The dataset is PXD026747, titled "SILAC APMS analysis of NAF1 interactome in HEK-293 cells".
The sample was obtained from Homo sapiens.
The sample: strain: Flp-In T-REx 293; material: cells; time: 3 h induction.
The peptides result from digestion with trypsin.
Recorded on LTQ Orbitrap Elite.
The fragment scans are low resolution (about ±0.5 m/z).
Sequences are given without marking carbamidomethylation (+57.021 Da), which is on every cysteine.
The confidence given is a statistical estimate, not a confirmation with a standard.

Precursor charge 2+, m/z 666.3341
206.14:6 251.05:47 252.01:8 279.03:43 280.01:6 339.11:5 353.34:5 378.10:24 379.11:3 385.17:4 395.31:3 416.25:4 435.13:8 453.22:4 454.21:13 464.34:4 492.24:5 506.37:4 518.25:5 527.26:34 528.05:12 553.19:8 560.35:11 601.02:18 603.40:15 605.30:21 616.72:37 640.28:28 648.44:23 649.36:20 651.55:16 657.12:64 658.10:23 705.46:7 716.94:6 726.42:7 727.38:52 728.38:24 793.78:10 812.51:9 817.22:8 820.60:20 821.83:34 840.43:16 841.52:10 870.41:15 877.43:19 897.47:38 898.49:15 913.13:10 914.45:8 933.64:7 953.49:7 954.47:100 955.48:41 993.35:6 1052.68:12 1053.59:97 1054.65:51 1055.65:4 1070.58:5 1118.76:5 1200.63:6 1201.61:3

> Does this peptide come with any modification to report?
Yes, record a SILAC label on K12.

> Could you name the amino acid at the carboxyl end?
Lysine, i.e. K.

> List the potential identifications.
MFVGGLSWDTSK(+4) [confident]

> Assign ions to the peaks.
251.05 a2 | 279.03 b2 | 339.11 y3 | 378.10 b3 | 379.11 b3 isotope | 435.13 b4 | 454.21 y4 | 464.34 a5 | 492.24 b5 | 518.25 y10-H2O(2+) | 527.26 y10(2+) | 601.02 y11(2+) | 605.30 b6 | 640.28 y5 | 657.12 precursor-H2O(2+) | 727.38 y6 | 728.38 y6 isotope | 840.43 y7 | 841.52 y7 isotope | 897.47 y8 | 898.49 y8 isotope | 954.47 y9 | 955.48 y9 isotope | 993.35 b9 | 1053.59 y10 | 1054.65 y10 isotope | 1200.63 y11 | 1201.61 y11 isotope

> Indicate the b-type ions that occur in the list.
b2, b3, b4, b5, b6 and b9.